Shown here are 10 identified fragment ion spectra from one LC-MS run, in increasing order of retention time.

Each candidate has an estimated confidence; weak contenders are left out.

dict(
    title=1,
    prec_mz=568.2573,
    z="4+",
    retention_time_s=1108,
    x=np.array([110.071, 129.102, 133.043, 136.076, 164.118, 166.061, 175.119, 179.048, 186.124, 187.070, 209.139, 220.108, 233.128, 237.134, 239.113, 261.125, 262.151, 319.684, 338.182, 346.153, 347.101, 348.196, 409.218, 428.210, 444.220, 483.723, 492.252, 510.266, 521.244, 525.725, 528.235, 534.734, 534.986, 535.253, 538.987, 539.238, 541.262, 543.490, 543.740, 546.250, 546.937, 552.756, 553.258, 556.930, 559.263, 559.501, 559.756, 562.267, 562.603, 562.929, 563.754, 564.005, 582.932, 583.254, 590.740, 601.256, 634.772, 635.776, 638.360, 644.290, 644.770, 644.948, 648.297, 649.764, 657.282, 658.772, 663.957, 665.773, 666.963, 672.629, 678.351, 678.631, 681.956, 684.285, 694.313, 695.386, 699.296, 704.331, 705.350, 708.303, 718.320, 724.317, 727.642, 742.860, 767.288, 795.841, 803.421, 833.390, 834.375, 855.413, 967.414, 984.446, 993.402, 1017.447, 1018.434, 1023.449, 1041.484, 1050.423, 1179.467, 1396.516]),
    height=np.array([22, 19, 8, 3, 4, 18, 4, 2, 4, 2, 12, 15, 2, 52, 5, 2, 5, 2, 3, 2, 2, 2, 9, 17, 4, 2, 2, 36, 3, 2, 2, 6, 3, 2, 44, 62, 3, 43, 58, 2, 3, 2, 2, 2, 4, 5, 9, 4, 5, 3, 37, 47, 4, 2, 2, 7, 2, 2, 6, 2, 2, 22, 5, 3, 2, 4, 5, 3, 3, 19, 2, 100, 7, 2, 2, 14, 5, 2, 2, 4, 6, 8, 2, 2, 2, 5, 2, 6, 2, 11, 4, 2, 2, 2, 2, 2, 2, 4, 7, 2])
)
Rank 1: VHTGERPYEC[Carbamidomethyl]GEC[Carbamidomethyl]GKTFSR (high)
Matched intensity: 64%
Fragment ions: 110.071 = imm. H, 133.043 = imm. C(cam), 136.076 = imm. Y, 175.119 = y(1), 186.124 = int GK, 187.070 = int GE, 209.139 = a(2), 233.128 = int PY-CO, 237.134 = b(2), 239.113 = int HT, 261.125 = int PY, 262.151 = y(2), 319.684 = y(5)^2, 338.182 = b(3), 346.153 = int C[Carbamidomethyl]GK, 347.101 = int EC[Carbamidomethyl]G, 348.196 = y(6)^2, 409.218 = y(3), 428.210 = y(7)^2, 444.220 = int TGER, 483.723 = y(8)-H2O^2, 492.252 = y(4)-H2O, 510.266 = y(4), 521.244 = y(9)^2, 535.253 = b(9)^2, 543.490 = y(18)^4, 543.740 = y(18)^4 isotope, 563.754 = precursor-H2O^4, 564.005 = precursor-NH3^4, 582.932 = y(14)^3, 601.256 = y(10)^2, 634.772 = b(11)-H2O^2, 638.360 = y(5), 644.948 = y(16)^3, 665.773 = y(11)^2, 678.351 = y(6)-NH3, 678.631 = y(17)^3, 695.386 = y(6), 699.296 = b(18)^3, 708.303 = b(12)^2, 724.317 = y(18)^3, 795.841 = y(13)^2, 855.413 = y(7), 984.446 = y(8), 1017.447 = y(17)^2, 1041.484 = y(9)

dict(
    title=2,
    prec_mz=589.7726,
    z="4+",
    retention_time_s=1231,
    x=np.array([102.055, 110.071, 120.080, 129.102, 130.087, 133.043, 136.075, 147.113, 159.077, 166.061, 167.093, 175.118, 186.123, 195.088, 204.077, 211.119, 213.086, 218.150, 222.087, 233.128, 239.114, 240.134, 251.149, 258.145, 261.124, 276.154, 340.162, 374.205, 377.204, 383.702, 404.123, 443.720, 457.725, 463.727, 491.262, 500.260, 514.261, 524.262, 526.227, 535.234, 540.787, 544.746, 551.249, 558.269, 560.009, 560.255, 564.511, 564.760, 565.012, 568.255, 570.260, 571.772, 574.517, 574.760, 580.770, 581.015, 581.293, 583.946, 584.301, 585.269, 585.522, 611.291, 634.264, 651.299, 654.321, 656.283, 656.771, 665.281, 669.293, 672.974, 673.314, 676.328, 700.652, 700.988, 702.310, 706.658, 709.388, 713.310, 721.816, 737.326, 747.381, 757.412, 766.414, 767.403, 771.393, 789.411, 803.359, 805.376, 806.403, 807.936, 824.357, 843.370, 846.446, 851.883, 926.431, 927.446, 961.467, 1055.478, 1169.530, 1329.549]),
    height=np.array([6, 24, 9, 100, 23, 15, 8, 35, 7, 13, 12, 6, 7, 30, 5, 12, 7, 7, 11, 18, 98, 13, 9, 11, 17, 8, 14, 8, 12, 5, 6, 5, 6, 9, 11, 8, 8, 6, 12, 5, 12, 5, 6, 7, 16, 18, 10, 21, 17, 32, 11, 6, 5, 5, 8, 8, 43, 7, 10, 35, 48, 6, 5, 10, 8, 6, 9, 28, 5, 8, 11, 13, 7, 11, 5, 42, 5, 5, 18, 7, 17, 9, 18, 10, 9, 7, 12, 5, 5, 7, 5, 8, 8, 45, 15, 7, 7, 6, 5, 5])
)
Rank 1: THTGEKPYIC[Carbamidomethyl]NEC[Carbamidomethyl]GKGFTEK (high)
Matched intensity: 70%
Fragment ions: 102.055 = imm. E, 110.071 = imm. H, 120.080 = imm. F, 129.102 = y(1)-H2O, 130.087 = y(1)-NH3, 133.043 = imm. C(cam), 136.075 = imm. Y, 147.113 = y(1), 159.077 = int TG, 186.123 = int GK, 211.119 = a(2), 233.128 = int PY-CO, 239.114 = b(2), 258.145 = y(2)-H2O, 261.124 = int PY, 276.154 = y(2), 340.162 = b(3), 374.205 = int PYI, 377.204 = y(3), 383.702 = y(7)^2, 404.123 = int C[Carbamidomethyl]NE, 457.725 = b(8)^2, 463.727 = y(8)^2, 514.261 = b(9)^2, 524.262 = y(4), 526.227 = b(5), 564.511 = y(19)^4, 564.760 = y(19)^4 isotope, 565.012 = y(19)^4 2nd isotope, 568.255 = y(14)^3, 581.293 = y(5), 585.269 = y(10)^2, 585.522 = precursor-NH3^4, 651.299 = b(11)^2, 654.321 = b(6), 656.283 = y(11)-H2O^2, 656.771 = y(11)-NH3^2, 665.281 = y(11)^2, 672.974 = y(17)^3, 673.314 = y(17)^3 isotope, 706.658 = y(18)^3, 709.388 = y(6), 713.310 = y(12)-NH3^2, 721.816 = y(12)^2, 737.326 = b(19)^3, 766.414 = y(7), 803.359 = y(13)^2, 824.357 = b(14)^2, 843.370 = y(14)-NH3^2, 851.883 = y(14)^2, 926.431 = y(8), 1055.478 = y(9), 1169.530 = y(10), 1329.549 = y(11)

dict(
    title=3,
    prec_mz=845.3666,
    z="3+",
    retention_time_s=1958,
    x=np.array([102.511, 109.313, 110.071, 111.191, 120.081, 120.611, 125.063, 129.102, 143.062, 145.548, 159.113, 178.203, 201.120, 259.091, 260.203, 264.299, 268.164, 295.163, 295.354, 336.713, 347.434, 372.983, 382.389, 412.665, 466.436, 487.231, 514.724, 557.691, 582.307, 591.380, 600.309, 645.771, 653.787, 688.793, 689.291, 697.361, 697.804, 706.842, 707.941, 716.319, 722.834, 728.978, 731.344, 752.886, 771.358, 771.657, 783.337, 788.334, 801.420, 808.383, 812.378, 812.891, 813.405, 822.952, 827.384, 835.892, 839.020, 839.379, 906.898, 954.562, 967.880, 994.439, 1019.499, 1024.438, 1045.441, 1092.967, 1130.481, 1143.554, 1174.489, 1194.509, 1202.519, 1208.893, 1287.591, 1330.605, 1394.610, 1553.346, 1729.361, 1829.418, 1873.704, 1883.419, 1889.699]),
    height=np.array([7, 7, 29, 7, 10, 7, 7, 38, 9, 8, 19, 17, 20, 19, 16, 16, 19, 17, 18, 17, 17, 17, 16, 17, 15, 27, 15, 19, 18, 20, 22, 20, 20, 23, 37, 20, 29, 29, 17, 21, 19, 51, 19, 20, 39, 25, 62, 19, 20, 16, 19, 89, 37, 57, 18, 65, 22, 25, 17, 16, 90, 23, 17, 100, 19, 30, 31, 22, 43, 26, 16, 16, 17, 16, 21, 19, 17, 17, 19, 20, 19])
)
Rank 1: SVYHLSC[Carbamidomethyl]FC[Carbamidomethyl]C[Carbamidomethyl]C[Carbamidomethyl]VC[Carbamidomethyl]ERQLQK (fairly high)
Matched intensity: 33%
Fragment ions: 110.071 = imm. H, 120.081 = imm. F, 129.102 = y(1)-H2O, 159.113 = a(2), 336.713 = y(5)^2, 487.231 = b(4), 582.307 = b(5)-H2O, 600.309 = b(5), 728.978 = y(16)^3, 783.337 = y(17)^3, 839.379 = precursor-H2O^3, 967.880 = y(14)^2, 994.439 = b(8), 1024.438 = y(15)^2, 1092.967 = y(16)^2, 1130.481 = b(17)^2, 1174.489 = y(17)^2, 1194.509 = b(18)^2

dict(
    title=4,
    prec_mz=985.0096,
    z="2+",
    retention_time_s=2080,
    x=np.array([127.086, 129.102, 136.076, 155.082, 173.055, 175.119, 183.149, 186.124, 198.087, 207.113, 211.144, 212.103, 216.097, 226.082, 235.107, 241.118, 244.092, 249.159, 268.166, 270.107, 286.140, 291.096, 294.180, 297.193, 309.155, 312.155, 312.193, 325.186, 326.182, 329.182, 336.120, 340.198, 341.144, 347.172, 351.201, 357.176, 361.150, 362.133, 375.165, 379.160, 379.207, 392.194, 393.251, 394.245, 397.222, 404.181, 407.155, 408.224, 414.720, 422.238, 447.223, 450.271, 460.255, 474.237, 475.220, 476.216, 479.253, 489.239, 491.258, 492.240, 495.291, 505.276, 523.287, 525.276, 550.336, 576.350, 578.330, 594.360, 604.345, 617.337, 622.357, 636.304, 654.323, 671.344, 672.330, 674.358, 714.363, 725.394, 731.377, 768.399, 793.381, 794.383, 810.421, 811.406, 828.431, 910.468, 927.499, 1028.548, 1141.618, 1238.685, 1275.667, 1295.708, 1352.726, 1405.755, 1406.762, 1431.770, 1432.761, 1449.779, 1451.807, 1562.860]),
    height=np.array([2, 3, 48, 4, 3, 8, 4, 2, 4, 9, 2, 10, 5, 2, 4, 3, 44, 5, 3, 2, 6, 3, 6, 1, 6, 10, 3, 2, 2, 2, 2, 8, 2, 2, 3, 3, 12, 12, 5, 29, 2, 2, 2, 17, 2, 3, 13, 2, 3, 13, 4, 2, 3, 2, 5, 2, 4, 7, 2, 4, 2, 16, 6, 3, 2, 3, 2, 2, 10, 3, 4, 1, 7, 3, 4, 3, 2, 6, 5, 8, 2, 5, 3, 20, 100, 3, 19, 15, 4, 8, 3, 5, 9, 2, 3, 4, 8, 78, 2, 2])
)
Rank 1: GDAYIPGGPLTVPGGKGQER (high)
Matched intensity: 70%
Fragment ions: 127.086 = int PG-CO, 136.076 = imm. Y, 155.082 = int PG, 173.055 = b(2), 175.119 = y(1), 183.149 = int IP-CO, 186.124 = int GK, 207.113 = int AY-CO, 211.144 = int IP, 212.103 = int PGG, 216.097 = a(3), 226.082 = b(3)-H2O, 235.107 = int AY, 244.092 = b(3), 268.166 = int IPG, 294.180 = int PLT-H2O, 309.155 = int PGGP, 312.193 = int PLT, 325.186 = int IPGG, 340.198 = int PGGK, 379.160 = a(4), 407.155 = b(4), 422.238 = int PGGPL, 489.239 = y(4), 523.287 = int PGGPLT, 525.276 = int PGGKGQ, 617.337 = y(5), 674.358 = y(6), 725.394 = y(15)^2, 731.377 = y(7), 810.421 = y(8)-H2O, 811.406 = y(8)-NH3, 828.431 = y(8), 910.468 = y(9)-NH3, 927.499 = y(9), 1028.548 = y(10), 1238.685 = y(12), 1295.708 = y(13), 1352.726 = y(14), 1431.770 = y(15)-H2O, 1432.761 = y(15)-NH3, 1449.779 = y(15), 1562.860 = y(16)

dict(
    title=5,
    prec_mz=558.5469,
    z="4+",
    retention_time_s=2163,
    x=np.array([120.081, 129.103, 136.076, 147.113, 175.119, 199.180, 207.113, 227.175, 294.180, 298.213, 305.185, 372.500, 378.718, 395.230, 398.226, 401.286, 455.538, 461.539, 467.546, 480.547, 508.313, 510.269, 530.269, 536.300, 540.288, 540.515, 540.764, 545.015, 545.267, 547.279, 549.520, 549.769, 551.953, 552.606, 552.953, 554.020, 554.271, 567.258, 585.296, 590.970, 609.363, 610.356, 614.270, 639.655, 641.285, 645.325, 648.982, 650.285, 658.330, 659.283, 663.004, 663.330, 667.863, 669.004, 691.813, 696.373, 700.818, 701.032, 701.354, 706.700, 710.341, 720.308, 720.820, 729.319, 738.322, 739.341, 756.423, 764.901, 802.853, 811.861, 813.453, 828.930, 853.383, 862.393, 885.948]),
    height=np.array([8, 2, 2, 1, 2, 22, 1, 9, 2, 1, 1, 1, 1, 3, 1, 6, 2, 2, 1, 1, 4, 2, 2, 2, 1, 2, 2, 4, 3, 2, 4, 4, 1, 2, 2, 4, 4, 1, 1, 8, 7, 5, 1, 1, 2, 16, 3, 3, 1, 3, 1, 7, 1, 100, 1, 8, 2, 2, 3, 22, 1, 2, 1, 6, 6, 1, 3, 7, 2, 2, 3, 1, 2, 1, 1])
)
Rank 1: LLAYNQHGDGNATVRFVSLR (high)
Matched intensity: 60%
Fragment ions: 120.081 = imm. F, 136.076 = imm. Y, 175.119 = y(1), 199.180 = a(2), 227.175 = b(2), 298.213 = b(3), 510.269 = y(14)^3, 552.953 = y(15)^3, 590.970 = y(16)^3, 645.325 = y(17)^3, 667.863 = y(12)^2, 669.004 = y(18)^3, 696.373 = y(13)^2, 706.700 = y(19)^3, 764.901 = y(14)^2, 828.930 = y(15)^2, 885.948 = y(16)^2
Probably mixed in: EEHHESIRDPSTGFTLTFK (4+, m/z 558.52): 147.113 = y(1), 294.180 = y(2), 395.230 = y(3), 508.313 = y(4), 609.363 = y(5), 756.423 = y(6), 813.453 = y(7)

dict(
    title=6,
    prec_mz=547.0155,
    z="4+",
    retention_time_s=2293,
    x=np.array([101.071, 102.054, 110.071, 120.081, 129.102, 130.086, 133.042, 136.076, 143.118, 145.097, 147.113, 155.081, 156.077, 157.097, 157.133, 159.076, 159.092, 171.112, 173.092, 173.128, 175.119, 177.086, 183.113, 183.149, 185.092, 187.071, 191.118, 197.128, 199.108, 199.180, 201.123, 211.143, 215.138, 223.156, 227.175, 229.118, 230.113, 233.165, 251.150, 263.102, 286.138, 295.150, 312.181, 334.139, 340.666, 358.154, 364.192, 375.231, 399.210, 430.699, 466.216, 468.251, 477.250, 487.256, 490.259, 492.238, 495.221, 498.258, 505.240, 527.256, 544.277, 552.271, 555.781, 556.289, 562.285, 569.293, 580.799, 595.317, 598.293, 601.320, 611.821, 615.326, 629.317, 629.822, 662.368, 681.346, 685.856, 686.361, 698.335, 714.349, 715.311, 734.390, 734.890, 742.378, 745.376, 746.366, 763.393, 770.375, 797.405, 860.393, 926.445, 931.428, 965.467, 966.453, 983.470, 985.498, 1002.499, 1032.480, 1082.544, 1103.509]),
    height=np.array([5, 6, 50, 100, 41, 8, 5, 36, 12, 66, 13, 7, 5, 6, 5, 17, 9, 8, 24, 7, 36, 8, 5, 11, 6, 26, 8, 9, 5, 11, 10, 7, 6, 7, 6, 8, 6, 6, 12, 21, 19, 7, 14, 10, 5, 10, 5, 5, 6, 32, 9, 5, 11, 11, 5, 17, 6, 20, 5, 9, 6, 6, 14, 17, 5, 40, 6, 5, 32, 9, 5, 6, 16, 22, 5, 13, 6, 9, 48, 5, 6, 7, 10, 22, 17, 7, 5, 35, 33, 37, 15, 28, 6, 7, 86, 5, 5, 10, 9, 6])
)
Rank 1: TAPRDTGAFDAVGEVEAWHR (high)
Matched intensity: 60%
Fragment ions: 102.054 = imm. E, 110.071 = imm. H, 120.081 = imm. F, 129.102 = int VG-CO, 143.118 = int AV-CO, 145.097 = a(2), 155.081 = b(2)-H2O, 157.097 = int VG, 159.076 = int TG, 159.092 = imm. W, 171.112 = int AV, 173.092 = b(2), 175.119 = y(1), 187.071 = int DA, 201.123 = int EV-CO, 229.118 = int EV, 230.113 = int TGA, 263.102 = int FD, 286.138 = int DAV, 295.150 = y(2)-NH3, 312.181 = y(2), 334.139 = int AFD, 340.666 = y(5)-H2O^2, 399.210 = y(6)^2, 492.238 = y(8)^2, 498.258 = y(3), 527.256 = int PRDTG, 552.271 = y(4)-NH3, 569.293 = y(4), 598.293 = int PRDTGA, 698.335 = y(5), 770.375 = b(8), 797.405 = y(6), 926.445 = y(7), 965.467 = y(8)-H2O, 966.453 = y(8)-NH3, 983.470 = y(8), 1032.480 = b(10), 1082.544 = y(9), 1103.509 = b(11)

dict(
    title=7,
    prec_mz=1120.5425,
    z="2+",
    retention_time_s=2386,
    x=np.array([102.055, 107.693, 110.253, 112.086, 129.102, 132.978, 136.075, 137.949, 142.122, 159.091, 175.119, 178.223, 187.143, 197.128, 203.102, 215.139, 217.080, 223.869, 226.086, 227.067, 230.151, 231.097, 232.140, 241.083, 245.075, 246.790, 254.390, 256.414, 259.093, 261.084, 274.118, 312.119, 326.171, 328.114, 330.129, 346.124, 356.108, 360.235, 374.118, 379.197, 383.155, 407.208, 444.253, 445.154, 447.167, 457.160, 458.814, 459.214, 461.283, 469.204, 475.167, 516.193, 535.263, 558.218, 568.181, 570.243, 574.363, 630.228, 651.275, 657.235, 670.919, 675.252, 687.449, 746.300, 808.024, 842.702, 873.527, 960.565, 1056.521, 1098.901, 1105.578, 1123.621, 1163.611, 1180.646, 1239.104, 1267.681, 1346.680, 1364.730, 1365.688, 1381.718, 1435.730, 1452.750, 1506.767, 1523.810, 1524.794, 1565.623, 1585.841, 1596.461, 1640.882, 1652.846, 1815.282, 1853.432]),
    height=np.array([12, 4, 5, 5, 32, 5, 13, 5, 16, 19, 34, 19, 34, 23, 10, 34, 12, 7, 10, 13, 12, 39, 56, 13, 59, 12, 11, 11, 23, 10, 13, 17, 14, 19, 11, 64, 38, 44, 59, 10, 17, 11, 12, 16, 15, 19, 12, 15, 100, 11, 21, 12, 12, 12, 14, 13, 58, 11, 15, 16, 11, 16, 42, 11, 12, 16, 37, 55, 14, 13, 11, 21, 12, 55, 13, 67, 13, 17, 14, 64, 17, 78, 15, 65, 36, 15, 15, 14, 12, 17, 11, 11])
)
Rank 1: ITEDEEAANSGYSWLITKGR (high)
Matched intensity: 71%
Fragment ions: 102.055 = imm. E, 112.086 = imm. R-NH3, 136.075 = imm. Y, 159.091 = imm. W, 175.119 = y(1), 187.143 = a(2), 197.128 = b(2)-H2O, 203.102 = int TE-CO, 215.139 = b(2), 217.080 = int ED-CO, 227.067 = int ED-H2O, 230.151 = int TK, 231.097 = int TE, 232.140 = y(2), 241.083 = int EE-H2O, 245.075 = int ED, 259.093 = int EE, 274.118 = int SW, 312.119 = int EEA-H2O, 326.171 = b(3)-H2O, 328.114 = int TED-H2O, 330.129 = int EEA, 346.124 = int TED, 356.108 = int EDE-H2O, 360.235 = y(3), 374.118 = int EDE, 444.253 = y(4)-NH3, 445.154 = int DEEA, 459.214 = b(4), 461.283 = y(4), 475.167 = int TEDE, 570.243 = b(5)-H2O, 574.363 = y(5), 687.449 = y(6), 873.527 = y(7), 960.565 = y(8), 1123.621 = y(9), 1163.611 = y(10)-NH3, 1180.646 = y(10), 1267.681 = y(11), 1381.718 = y(12), 1435.730 = y(13)-NH3, 1452.750 = y(13), 1506.767 = y(14)-NH3, 1523.810 = y(14), 1652.846 = y(15)

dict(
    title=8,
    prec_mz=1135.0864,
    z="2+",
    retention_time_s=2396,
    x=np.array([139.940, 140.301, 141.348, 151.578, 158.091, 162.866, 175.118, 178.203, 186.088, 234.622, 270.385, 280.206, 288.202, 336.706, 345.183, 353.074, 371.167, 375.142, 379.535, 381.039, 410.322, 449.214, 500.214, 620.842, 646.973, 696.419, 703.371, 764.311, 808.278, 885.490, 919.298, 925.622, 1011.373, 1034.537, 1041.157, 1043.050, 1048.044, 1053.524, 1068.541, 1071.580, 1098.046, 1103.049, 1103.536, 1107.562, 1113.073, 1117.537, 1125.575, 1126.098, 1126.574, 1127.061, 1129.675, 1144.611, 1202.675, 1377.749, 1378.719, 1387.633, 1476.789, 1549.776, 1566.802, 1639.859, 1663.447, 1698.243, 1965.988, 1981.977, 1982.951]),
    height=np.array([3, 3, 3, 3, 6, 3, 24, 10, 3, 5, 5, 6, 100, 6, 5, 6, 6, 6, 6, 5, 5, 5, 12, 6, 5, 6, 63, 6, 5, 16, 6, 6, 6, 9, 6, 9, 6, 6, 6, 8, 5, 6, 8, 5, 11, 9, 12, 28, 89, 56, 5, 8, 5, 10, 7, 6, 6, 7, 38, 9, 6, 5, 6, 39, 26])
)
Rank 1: NANAEIYVLRGHLDSVNDLR (fairly high)
Matched intensity: 59%
Fragment ions: 158.091 = a(2), 175.118 = y(1), 186.088 = b(2), 288.202 = y(2), 371.167 = b(4), 500.214 = b(5), 703.371 = y(6), 885.490 = y(15)^2, 1048.044 = b(19)^2, 1068.541 = y(9), 1107.562 = y(10)-H2O, 1125.575 = y(10), 1126.098 = precursor-H2O^2, 1126.574 = precursor-NH3^2, 1144.611 = b(10), 1476.789 = y(13)-NH3, 1549.776 = b(14)-NH3, 1566.802 = b(14), 1639.859 = y(14)-NH3, 1981.977 = b(18)

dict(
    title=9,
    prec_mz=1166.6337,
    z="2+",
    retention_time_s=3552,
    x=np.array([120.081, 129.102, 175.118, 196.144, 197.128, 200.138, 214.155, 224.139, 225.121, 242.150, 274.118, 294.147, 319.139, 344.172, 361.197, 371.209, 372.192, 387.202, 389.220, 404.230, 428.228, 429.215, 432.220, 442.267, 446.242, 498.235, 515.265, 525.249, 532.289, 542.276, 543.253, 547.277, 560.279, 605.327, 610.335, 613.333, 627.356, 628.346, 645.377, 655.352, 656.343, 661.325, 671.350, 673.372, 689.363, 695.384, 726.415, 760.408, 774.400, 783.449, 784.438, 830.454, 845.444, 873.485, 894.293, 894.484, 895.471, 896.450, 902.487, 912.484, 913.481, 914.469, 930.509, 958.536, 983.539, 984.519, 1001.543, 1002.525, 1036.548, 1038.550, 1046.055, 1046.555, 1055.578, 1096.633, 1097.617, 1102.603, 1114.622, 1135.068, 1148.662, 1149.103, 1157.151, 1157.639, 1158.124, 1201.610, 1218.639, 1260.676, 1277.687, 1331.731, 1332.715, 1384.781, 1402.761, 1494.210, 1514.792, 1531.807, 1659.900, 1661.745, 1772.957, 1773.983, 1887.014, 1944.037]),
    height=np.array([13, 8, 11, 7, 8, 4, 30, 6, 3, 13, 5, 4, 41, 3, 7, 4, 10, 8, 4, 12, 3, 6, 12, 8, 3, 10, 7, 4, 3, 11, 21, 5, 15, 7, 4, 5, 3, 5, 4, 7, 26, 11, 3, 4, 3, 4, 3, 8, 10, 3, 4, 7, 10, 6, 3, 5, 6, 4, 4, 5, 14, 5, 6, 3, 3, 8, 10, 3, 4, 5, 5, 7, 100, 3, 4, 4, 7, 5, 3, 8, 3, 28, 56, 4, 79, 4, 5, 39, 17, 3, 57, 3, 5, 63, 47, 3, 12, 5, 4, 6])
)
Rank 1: QIFGNIKEAIYPLALNWWR (high)
Matched intensity: 81%
Fragment ions: 120.081 = imm. F, 175.118 = y(1), 214.155 = a(2), 224.139 = b(2)-H2O, 225.121 = b(2)-NH3, 242.150 = b(2), 319.139 = int FGN, 344.172 = y(2)-NH3, 361.197 = y(2), 371.209 = b(3)-H2O, 372.192 = b(3)-NH3, 389.220 = b(3), 428.228 = b(4)-H2O, 429.215 = b(4)-NH3, 432.220 = int IFGN, 442.267 = int IKEA, 446.242 = b(4), 532.289 = a(5), 542.276 = b(5)-H2O, 543.253 = b(5)-NH3, 547.277 = y(3), 560.279 = b(5), 655.352 = b(6)-H2O, 656.343 = b(6)-NH3, 661.325 = y(4), 673.372 = b(6), 695.384 = int PLALNW, 774.400 = y(5), 783.449 = b(7)-H2O, 784.438 = b(7)-NH3, 830.454 = y(13)^2, 845.444 = y(6), 912.484 = b(8)-H2O, 913.481 = b(8)-NH3, 930.509 = b(8), 958.536 = y(7), 983.539 = b(9)-H2O, 984.519 = b(9)-NH3, 1001.543 = b(9), 1038.550 = y(8)-NH3, 1046.055 = y(17)^2, 1046.555 = y(17)^2 isotope, 1055.578 = y(8), 1096.633 = b(10)-H2O, 1097.617 = b(10)-NH3, 1102.603 = y(18)^2, 1114.622 = b(10), 1157.639 = precursor-H2O^2, 1158.124 = precursor-NH3^2, 1201.610 = y(9)-NH3, 1218.639 = y(9), 1260.676 = b(11)-NH3, 1277.687 = b(11), 1331.731 = y(10), 1402.761 = y(11), 1514.792 = y(12)-NH3, 1531.807 = y(12), 1659.900 = y(13), 1772.957 = y(14), 1887.014 = y(15), 1944.037 = y(16)

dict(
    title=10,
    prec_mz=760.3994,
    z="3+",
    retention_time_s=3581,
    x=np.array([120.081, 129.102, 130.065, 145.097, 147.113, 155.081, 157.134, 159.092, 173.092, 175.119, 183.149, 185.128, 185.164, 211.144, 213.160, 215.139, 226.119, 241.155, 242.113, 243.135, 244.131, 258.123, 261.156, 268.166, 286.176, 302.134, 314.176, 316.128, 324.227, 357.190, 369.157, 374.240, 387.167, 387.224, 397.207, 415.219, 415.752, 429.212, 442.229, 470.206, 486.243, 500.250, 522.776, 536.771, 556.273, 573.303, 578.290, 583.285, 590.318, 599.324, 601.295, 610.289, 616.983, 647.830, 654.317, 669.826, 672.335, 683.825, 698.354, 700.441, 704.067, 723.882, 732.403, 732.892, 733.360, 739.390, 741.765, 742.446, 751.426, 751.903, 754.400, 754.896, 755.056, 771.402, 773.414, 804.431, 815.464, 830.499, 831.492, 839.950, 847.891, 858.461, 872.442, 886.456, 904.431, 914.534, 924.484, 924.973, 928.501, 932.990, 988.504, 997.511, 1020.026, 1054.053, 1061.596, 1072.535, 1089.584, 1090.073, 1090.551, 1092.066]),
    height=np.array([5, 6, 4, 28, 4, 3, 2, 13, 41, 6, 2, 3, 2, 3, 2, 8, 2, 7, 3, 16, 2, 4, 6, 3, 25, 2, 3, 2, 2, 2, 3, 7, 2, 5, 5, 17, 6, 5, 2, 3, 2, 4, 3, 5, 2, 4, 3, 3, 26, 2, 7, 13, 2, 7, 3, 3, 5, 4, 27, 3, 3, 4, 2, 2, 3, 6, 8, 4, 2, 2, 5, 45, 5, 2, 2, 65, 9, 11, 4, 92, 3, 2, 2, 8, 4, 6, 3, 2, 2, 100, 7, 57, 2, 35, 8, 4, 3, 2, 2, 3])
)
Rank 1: TALEWAVLTDSFDTVWRIR (high)
Matched intensity: 77%
Fragment ions: 120.081 = imm. F, 145.097 = a(2), 155.081 = b(2)-H2O, 157.134 = int AL-CO, 159.092 = imm. W, 173.092 = b(2), 175.119 = y(1), 185.128 = int AL, 185.164 = int VL-CO, 213.160 = int VL, 215.139 = int LT, 243.135 = int LE, 258.123 = int WA, 268.166 = b(3)-H2O, 286.176 = b(3), 316.128 = int EW, 357.190 = int WAV, 369.157 = int EWA-H2O, 387.167 = int EWA, 387.224 = a(4), 397.207 = b(4)-H2O, 415.219 = b(4), 415.752 = y(6)^2, 429.212 = int LEW, 500.250 = int ALEW, 573.303 = a(5), 583.285 = b(5)-H2O, 590.318 = y(9)^2, 601.295 = b(5), 647.830 = y(10)^2, 672.335 = b(6), 698.354 = y(11)^2, 754.400 = precursor-H2O^3, 754.896 = y(12)^2, 771.402 = b(7), 804.431 = y(13)^2, 830.499 = y(6), 839.950 = y(14)^2, 924.484 = y(15)-NH3^2, 928.501 = y(7)-NH3, 932.990 = y(15)^2, 988.504 = y(16)-H2O^2, 997.511 = y(16)^2, 1054.053 = y(17)^2

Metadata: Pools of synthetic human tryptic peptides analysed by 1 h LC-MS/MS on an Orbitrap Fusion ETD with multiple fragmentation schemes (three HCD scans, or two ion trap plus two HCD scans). Experimental condition: run type: standard. MS2 fragmentation method: HCD. Source: synthetic peptides.